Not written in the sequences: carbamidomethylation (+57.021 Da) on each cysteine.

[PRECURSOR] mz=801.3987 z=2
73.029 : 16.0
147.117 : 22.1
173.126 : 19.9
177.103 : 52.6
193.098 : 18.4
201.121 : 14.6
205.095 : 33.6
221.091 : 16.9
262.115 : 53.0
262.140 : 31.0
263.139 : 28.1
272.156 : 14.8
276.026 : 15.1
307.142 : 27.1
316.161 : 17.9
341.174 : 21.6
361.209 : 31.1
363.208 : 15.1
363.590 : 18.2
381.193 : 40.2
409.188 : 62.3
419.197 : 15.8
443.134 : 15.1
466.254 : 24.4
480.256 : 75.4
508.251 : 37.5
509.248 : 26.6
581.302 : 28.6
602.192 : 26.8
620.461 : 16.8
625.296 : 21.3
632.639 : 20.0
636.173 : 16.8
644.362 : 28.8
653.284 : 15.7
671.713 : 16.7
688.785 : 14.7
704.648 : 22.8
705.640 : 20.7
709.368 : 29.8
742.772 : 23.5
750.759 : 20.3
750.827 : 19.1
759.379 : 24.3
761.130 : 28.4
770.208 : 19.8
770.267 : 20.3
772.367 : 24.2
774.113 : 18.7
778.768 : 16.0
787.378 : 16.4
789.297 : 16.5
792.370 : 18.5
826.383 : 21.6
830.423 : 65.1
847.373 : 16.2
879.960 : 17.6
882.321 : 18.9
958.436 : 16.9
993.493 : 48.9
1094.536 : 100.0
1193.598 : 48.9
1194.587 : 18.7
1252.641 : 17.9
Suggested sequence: GFGFVTYADPSVVDK (confidence 0.99)
Modified residues: none | Molecular formula: C75H108N16O23 | Theoretical neutral mass: 1600.7773 Da | Precursor error: +3.4 ppm | Explained intensity: 41% | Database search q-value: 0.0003 | Source protein: Nuclear polyadenylated RNA-binding protein 4 (L484_020568, W9SBD2) | Position in protein: 116-130 | Measured neutral mass: 1600.783 Da | Order taken from the database: G1-F2, P10-V12, D14-K15
Fragment ions: 177.103 (a2); 205.095 (b2); 262.115 (b3); 262.140 (y2); 361.209 (y3); 381.193 (a4); 409.188 (b4); 508.251 (b5); 644.362 (y6); 759.379 (y7); 772.367 (b7); 830.423 (y8); 958.436 (b9); 993.493 (y9); 1094.536 (y10); 1193.598 (y11)

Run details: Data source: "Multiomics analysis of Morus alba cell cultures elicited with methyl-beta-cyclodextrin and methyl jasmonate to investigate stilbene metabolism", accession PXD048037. In terms of species, the sample is from Morus alba. Protease: trypsin. Tandem mass spectra were obtained on 6550 iFunnel Q-TOF LC/MS by means of CID fragmentation.